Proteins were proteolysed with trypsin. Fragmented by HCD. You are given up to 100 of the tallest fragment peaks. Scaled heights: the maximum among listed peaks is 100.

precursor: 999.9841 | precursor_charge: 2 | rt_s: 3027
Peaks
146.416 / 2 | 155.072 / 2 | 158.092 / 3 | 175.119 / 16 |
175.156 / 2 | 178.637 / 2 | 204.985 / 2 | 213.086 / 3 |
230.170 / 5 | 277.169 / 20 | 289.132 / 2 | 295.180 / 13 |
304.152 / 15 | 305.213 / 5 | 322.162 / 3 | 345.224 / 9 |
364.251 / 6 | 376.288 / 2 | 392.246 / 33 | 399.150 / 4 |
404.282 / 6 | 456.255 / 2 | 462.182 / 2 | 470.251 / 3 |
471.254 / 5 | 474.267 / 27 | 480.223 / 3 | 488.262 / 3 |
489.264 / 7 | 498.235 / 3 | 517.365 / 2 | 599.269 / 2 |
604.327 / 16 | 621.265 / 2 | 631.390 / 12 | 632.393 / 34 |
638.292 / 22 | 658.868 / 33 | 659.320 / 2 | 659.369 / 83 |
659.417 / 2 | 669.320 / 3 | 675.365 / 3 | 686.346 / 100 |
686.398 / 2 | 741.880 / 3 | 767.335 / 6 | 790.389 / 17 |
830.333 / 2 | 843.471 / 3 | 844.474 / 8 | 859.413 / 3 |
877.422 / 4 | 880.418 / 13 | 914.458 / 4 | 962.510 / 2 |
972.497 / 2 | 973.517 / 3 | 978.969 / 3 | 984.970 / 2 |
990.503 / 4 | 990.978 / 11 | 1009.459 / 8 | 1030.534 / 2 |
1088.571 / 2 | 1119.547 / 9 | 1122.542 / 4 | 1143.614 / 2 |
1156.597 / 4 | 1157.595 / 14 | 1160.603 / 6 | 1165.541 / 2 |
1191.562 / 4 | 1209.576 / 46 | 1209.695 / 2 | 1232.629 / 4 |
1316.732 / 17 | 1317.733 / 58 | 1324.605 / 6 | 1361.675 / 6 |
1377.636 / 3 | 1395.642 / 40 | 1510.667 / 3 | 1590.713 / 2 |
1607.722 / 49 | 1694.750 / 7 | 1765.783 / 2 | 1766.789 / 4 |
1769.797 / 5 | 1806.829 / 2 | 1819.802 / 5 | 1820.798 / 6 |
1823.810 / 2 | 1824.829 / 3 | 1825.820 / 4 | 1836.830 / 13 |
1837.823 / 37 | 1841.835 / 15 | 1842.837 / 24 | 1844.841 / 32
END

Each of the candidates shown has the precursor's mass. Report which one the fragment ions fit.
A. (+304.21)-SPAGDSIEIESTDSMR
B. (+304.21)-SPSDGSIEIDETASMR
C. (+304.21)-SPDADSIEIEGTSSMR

Option C.

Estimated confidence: confident
Labelled peaks: 158.092 y1-NH3+; 175.119 y1+; 289.132 y2-NH3+; 305.213 tag ion; 364.251 a1+; 392.246 b1+; 399.150 PDAD internal; 480.223 y4+; 599.269 PDADSI internal; 604.327 b3+; 621.265 y6-NH3+; 638.292 y6+; 675.365 b4+; 767.335 y7+; 790.389 b5+; 859.413 b6-H2O+; 877.422 b6+; 880.418 y8+; 962.510 a7+; 972.497 b7-H2O+; 990.503 b7+; 990.978 precursor-H2O++; 1009.459 y9+; 1119.547 b8+; 1122.542 y10+; 1191.562 y11-H2O+; 1209.576 y11+; 1232.629 b9+; 1324.605 y12+; 1361.675 b10+; 1377.636 y13-H2O+; 1395.642 y13+; 1510.667 y14+; 1607.722 y15+; 1806.829 b15-H2O+